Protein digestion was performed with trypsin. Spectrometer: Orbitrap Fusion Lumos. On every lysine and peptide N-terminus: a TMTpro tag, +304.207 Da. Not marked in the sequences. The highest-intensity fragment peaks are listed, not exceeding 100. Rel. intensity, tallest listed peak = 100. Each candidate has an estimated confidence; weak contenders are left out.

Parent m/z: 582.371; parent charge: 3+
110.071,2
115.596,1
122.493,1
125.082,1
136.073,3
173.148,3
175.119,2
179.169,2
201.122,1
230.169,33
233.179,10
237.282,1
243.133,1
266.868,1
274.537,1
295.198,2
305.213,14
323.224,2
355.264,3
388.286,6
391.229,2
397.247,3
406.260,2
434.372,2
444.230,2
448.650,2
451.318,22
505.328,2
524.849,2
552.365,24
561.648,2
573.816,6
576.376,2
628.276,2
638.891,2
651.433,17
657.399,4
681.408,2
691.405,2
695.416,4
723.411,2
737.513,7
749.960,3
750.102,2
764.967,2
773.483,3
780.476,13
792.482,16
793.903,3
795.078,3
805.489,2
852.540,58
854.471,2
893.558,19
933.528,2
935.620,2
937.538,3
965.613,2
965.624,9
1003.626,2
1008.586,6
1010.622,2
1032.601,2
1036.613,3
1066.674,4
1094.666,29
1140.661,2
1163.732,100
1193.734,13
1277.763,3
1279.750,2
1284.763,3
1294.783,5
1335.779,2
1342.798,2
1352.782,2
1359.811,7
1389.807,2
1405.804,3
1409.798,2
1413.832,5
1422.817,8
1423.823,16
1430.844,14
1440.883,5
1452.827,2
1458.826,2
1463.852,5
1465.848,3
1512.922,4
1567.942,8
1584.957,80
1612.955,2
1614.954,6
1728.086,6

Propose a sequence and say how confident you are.
KDIEVTK (prob. 0.99)

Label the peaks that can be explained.
852.540 b2 | 1094.666 b4 | 552.365 y2 | 451.318 y1 | 893.558 y5 | 651.433 y3 | 305.213 cleaved tag | 780.476 y4 | 1193.734 b5 | 965.624 b3 | 737.513 b1 | 1008.586 y6 | 1294.783 b6 | 1066.674 a4 | 1277.763 b6-NH3 | 638.891 b6-H2O++

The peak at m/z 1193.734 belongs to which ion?
The peak at m/z 1193.734 is the ion b5, which here means the first 5 residues (KDIEV), charge 1+.